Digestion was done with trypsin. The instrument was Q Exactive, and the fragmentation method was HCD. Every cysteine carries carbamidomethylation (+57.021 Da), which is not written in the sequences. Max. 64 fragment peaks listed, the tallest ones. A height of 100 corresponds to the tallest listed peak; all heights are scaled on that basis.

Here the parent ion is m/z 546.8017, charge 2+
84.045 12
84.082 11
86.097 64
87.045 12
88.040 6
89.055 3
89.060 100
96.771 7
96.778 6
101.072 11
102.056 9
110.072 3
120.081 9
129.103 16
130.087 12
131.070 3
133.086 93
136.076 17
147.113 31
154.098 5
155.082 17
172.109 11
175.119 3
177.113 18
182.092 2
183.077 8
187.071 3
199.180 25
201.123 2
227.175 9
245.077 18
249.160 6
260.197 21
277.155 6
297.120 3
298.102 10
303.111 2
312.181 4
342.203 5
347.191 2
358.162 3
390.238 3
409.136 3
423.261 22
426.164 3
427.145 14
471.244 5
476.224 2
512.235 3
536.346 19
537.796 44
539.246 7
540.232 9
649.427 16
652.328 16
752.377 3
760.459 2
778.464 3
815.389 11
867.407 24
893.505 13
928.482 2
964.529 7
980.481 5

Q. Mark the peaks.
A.
  86.10 imm. L/I
  537.80 prec-18(2+)
  147.11 y1
  199.18 internal IL-28
  423.26 y3
  260.20 y2
  536.35 y4
  245.08 internal DE
  136.08 imm. Y
  129.10 y1-18
  649.43 y5
  652.33 b6-18
  427.15 b4-17
  893.51 y7
  130.09 y1-17
  84.05 imm. E-18
  84.08 imm. K-17
  101.07 a1
  172.11 a2
  815.39 b7-18
  298.10 b3-17
  540.23 b5-17
  227.18 internal IL
  102.06 imm. E
  183.08 b2-17
  964.53 y8
  539.25 b5-18
  277.16 internal LY
  249.16 internal LY-28
  88.04 imm. D
  471.24 internal DEIL
  426.16 b4-18
  778.46 y6
  390.24 internal ILY
  358.16 internal DEI
  297.12 b3-18
  187.07 internal AD
  760.46 y6-18
  928.48 b8-18
  182.09 b2-18

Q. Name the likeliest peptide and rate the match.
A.
- QADEILYLK (prob. 0.99)

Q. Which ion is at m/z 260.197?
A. The annotation at m/z 260.197 is y2, which stands for the last 2 residues (LK), charge 1+.

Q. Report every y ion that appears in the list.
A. y1, y2, y3, y4, y5, y6, y7 and y8.

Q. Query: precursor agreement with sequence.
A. Referenced to the computed m/z of 546.8004, the error is +2.4 ppm.

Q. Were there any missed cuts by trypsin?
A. There are none.